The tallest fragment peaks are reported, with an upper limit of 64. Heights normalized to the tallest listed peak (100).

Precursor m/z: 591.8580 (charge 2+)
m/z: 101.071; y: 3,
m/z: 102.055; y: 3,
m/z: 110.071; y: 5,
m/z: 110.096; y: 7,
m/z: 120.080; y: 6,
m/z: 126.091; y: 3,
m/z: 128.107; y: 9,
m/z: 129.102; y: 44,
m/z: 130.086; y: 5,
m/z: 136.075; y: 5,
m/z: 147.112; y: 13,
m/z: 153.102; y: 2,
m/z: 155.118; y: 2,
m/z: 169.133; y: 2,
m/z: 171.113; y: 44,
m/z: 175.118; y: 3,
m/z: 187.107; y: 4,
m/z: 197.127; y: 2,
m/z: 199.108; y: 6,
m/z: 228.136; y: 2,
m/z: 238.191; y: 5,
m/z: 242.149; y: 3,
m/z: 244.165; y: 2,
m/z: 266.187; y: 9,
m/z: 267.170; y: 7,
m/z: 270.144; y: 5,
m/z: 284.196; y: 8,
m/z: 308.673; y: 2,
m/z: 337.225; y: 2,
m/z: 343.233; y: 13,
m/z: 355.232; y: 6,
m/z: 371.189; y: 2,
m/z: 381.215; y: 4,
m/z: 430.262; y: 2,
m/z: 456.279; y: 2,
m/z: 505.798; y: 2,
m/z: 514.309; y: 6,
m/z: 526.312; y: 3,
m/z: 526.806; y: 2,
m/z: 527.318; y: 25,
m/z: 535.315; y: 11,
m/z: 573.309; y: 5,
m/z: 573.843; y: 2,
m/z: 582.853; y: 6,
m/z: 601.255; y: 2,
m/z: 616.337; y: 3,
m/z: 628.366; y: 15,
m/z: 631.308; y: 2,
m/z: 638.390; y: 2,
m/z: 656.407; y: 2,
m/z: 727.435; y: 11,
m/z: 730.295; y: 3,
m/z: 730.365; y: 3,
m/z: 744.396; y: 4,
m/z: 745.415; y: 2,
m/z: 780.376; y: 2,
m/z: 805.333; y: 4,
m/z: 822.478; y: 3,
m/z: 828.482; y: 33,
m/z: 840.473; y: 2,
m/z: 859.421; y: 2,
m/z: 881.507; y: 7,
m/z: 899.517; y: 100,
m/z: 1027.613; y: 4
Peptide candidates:
* [Acetyl]-LKATVTPSPVK (prob. 0.99)
Modified residues: acetylation on the N-terminus | Calculated monoisotopic mass: 1181.7020 Da | Mass error: -0.4 ppm | Cleavages seen: 9 of 10 | From protein: Nuclear ubiquitous casein and cyclin-dependent kinase substrate 1 (NUCKS1, Q9H1E3) | Location: 174-184 | Measured neutral mass: 1181.701 Da
Assigned peaks: 128.107 = a1, 129.102 = y1-H2O, 130.086 = y1-NH3, 147.112 = y1, 169.133 = int(PV-CO), 171.113 = int(TP-CO), 197.127 = int(PV), 199.108 = int(TP), 266.187 = b2-H2O, 267.170 = b2-NH3, 284.196 = b2, 337.225 = b3-H2O, 343.233 = y3, 355.232 = b3, 381.215 = int(PSPV), 430.262 = y4, 456.279 = b4, 505.798 = y10-NH3^2, 514.309 = y10^2, 527.318 = y5, 582.853 = precursor-H2O^2, 628.366 = y6, 638.390 = b6-H2O, 727.435 = y7, 822.478 = b8-H2O, 828.482 = y8, 840.473 = b8, 881.507 = y9-H2O, 899.517 = y9, 1027.613 = y10

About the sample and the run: The sample originates from Homo sapiens. Proteins were subjected to digestion with trypsin. Ions fragmented via HCD.